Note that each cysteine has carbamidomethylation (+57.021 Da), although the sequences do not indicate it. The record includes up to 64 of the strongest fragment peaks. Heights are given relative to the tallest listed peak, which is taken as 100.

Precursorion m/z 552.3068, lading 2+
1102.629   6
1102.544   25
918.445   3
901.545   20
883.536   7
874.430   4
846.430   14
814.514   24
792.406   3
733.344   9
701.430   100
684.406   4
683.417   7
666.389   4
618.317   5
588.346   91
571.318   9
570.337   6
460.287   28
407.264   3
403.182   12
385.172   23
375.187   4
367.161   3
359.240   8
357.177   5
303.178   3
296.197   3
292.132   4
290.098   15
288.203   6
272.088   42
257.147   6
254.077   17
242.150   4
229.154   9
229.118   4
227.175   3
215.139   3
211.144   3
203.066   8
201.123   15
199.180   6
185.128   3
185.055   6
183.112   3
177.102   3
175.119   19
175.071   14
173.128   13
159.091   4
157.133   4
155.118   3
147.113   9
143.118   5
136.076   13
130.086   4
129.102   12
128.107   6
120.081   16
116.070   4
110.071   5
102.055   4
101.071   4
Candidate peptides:
1. DSSLIQTALR	0.99
Elemental formula: C46H82N14O17
Calculated mass: 1102.5982 Da
Explained intensity: 70%
Bond coverage: 8 of 9
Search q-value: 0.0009
Peak annotations:
y(1): 175.119
y(2): 288.203
y(3): 359.240
y(4): 460.287
y(5): 588.346
y(6): 701.430
y(7): 814.514
y(8): 901.545
b(2): 203.066
b(3): 290.098
b(4): 403.182
y(5)-H2O: 570.337
y(5)-NH3: 571.318
y(6)-H2O: 683.417
y(6)-NH3: 684.406
y(8)-H2O: 883.536
b(2)-H2O: 185.055
b(3)-H2O: 272.088
b(4)-H2O: 385.172
a(2): 175.071
a(4): 375.187
int. AL-CO: 157.133
int. SL-CO: 173.128
int. SL-H2O: 183.112
int. AL: 185.128
int. LI-CO: 199.180
int. SL: 201.123
int. LI: 227.175
int. IQ: 242.150
immonium Q: 101.071

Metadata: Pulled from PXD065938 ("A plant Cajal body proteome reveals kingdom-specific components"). organism=Nicotiana benthamiana. Conditions of this sample: material: leaf nuclear fractions and isolated Cajal bodies; extract: fluorescence-activated sorted nuclei and particles, crosslink reversed; method: label-free, Orbitrap Exploris 480, top20 HCD; pooled peak list. The digest was prepared with trypsin. The peak lists were processed by MaxQuant, which moves fragments of known charge to their 1+ m/z.